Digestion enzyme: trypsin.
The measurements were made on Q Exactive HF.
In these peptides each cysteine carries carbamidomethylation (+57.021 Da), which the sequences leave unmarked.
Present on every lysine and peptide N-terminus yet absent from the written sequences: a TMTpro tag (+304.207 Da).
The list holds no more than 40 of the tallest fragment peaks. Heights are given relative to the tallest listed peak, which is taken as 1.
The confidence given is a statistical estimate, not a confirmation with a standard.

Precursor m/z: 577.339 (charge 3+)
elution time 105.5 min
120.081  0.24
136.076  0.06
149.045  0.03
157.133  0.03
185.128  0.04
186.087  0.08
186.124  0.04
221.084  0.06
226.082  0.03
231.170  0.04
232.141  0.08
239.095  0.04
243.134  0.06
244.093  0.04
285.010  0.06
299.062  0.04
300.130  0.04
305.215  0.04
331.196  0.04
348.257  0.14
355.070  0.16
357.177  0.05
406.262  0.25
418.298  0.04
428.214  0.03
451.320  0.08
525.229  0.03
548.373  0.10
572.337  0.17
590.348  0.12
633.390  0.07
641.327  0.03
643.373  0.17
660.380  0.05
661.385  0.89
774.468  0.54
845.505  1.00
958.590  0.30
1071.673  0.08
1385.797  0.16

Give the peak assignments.
157.133: internal AL-CO
185.128: internal AL
186.087: internal NA
226.082: internal EN-H2O
231.170: y2
243.134: internal LE
244.093: internal EN
300.130: internal NAN
305.215: cleaved tag
357.177: internal LEN
406.262: b1
428.214: internal LENA
572.337: b3-H2O
590.348: b3
633.390: a4
641.327: y6-H2O
643.373: b4-H2O
661.385: b4
774.468: b5
845.505: b6
958.590: b7
1071.673: b8
1385.797: b11

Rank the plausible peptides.
TPSALAILENANVL
Conf.: 99%